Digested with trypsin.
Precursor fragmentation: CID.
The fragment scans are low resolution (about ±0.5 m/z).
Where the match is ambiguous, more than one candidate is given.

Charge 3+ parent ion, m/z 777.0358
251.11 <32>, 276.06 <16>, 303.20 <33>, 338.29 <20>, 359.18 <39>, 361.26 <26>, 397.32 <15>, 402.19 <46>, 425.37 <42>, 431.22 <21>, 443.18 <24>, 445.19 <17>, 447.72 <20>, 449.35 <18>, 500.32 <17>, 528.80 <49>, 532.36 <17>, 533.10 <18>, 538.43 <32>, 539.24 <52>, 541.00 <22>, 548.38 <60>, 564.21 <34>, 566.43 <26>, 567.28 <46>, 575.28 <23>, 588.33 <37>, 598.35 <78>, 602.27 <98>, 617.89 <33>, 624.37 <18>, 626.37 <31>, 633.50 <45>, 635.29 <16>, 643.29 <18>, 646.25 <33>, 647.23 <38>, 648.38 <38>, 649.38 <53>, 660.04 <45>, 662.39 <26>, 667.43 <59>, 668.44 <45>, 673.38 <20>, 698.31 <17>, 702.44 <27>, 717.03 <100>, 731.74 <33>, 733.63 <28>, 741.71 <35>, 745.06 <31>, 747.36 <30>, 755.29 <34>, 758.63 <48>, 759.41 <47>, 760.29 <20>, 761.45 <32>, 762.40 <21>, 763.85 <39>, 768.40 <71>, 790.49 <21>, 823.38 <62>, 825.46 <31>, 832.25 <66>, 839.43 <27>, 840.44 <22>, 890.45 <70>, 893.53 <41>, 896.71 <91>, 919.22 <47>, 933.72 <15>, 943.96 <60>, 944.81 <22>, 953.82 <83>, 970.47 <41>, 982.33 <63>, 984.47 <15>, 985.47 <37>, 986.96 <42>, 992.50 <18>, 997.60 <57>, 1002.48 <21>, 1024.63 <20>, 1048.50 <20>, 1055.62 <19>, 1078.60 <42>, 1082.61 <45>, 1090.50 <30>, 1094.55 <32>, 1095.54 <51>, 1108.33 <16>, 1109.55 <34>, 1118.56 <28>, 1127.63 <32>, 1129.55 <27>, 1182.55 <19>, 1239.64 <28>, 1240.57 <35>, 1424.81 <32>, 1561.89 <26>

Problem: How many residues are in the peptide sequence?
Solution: Length: 20 residues.

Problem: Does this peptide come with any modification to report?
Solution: No, none.

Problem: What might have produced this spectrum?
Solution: AEENPEHIAVIDNETEISYR
Probability: 0.99

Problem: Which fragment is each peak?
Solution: y2 338.29, y3 425.37, y4 538.43, y5 667.43, y6 768.40, y7^2+ 449.35, y10 1239.64, y19^2+ 1129.55, b10 1090.50, b11^2+ 602.27, b12^2+ 660.04, b13^2+ 717.03, b14 1561.89, b15^2+ 832.25, b16^2+ 896.71, y16^2+ or b17-H2O^2+ 943.96

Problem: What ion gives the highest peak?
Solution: The ion b13^2+ accounts for m/z 717.03: the first 13 residues (AEENPEHIAVIDN), charge 2+.